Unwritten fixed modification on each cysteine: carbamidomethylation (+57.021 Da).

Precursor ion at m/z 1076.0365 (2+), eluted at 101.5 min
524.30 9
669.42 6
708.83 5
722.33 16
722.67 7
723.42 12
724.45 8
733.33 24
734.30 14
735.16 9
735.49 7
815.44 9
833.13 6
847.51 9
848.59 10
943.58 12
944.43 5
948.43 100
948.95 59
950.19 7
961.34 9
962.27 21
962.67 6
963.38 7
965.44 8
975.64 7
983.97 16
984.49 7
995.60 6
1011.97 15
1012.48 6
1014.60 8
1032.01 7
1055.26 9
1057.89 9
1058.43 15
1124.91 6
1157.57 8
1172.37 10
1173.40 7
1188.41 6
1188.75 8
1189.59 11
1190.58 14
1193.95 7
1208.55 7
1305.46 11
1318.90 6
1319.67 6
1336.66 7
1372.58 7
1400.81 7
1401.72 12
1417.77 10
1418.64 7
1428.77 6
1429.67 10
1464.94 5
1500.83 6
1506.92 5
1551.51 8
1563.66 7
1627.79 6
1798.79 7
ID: ALAPPNSVEDTIQQYYVSR (99%)
Mods: none; Calculated monoisotopic mass: 2150.0644 Da; Precursor error: -2.8 ppm; Intensity explained: 41%; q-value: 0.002; From protein: C2 domain-containing protein (AB1Y20_014132, A0AB34IHM8); Protein positions: 609-627; Taxon: Prymnesium parvum
Ions assigned: 524.30 = y4 | 815.44 = y6 | 943.58 = y7 | 1157.57 = y9 | 1401.72 = y11 | 1500.83 = y12 | 1798.79 = y15 | 948.43 = y16++ | 983.97 = y17++ | 1208.55 = b12 | 1336.66 = b13 | 1464.94 = b14 | 1627.79 = b15 | 669.42 = y5-H2O | 733.33 = b8-NH3 | 1190.58 = b12-H2O | 1318.90 = b13-H2O | 722.33 = a8 | 734.30 = b8-NH3 iso1 | 944.43 = y7 iso1

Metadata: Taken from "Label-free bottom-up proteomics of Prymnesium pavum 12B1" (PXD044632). The sample originates from Prymnesium parvum. Conditions of this sample: strain: 12B1; material: lyophilized cell pellet; extract: tryptic peptides (urea/SDS lysate). Digested with trypsin. Setup: Orbitrap Fusion, CID. Low-resolution MS/MS; allow 0.5 m/z on fragment masses.